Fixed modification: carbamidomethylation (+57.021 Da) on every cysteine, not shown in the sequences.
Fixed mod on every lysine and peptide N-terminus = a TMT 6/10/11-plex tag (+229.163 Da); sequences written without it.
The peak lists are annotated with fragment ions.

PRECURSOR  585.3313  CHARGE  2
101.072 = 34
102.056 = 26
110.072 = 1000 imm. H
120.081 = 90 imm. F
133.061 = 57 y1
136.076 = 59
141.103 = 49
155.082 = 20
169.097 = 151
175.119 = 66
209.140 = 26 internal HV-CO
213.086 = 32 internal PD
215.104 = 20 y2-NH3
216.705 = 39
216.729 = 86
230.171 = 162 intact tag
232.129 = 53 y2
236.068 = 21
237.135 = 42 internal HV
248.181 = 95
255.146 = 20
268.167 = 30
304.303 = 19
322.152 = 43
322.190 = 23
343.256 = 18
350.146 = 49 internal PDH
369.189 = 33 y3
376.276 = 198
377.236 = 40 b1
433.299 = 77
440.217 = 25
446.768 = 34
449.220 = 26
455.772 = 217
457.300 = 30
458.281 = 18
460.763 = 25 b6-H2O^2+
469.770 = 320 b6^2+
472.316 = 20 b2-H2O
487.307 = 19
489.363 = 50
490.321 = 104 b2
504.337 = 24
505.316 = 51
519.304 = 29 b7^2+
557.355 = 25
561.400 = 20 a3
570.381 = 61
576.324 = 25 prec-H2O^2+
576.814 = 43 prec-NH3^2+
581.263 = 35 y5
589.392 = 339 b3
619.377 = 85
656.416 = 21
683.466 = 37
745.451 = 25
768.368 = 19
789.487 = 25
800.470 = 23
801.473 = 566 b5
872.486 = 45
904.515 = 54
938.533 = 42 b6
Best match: FLVPDHVN (prob. 0.95)
Mods: only the fixed ones; Formula: C52[13C]4H85N12[15N]O14; Calculated mass: 1168.6443 Da; Precursor mass error: +3.2 ppm; Share of listed intensity explained: 61%; Cleavages seen: 6 of 7; Order taken from the database: P4-D5

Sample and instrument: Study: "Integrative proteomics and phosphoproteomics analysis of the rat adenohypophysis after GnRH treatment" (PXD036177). The origin of the sample is Rattus norvegicus. The sample was digested using trypsin. Instrument used: Q Exactive HF. Fragmentation used: HCD.